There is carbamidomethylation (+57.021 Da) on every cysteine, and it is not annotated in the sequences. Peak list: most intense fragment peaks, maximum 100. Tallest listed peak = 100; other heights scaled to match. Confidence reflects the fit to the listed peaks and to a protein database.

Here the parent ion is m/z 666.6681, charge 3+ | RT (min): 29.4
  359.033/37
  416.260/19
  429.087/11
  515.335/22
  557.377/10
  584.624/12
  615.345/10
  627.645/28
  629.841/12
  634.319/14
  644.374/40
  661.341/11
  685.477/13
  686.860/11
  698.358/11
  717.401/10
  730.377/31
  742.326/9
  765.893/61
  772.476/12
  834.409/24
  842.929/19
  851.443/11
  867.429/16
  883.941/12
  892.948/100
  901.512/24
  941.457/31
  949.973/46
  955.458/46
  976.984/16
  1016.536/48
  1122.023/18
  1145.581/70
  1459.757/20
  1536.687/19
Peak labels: 416.260 [y3] | 515.335 [y4] | 629.841 [y10 2+] | 644.374 [y5] | 686.860 [y11 2+] | 730.377 [y12 2+] | 742.326 [b13 2+] | 765.893 [y13 2+] | 772.476 [y6] | 883.941 [y15-H2O 2+] | 892.948 [y15 2+] | 901.512 [y7] | 941.457 [y16-NH3 2+] | 949.973 [y16 2+] | 1016.536 [y8] | 1145.581 [y9] | 1459.757 [y12]
Likeliest peptide: VNTH[Oxidation]ASNLEDEKEVLQR
Assignment confidence: moderate
Precursor neutral mass: 1996.982 Da

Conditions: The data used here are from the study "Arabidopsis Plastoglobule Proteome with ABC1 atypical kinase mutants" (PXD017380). Source species: Arabidopsis thaliana. The sample: strain: Col-0; time: 2.5 weeks growth; medium: soil, 16 hour photoperiod. Digestion of the proteins employed trypsin. Acquisition instrument: Q Exactive.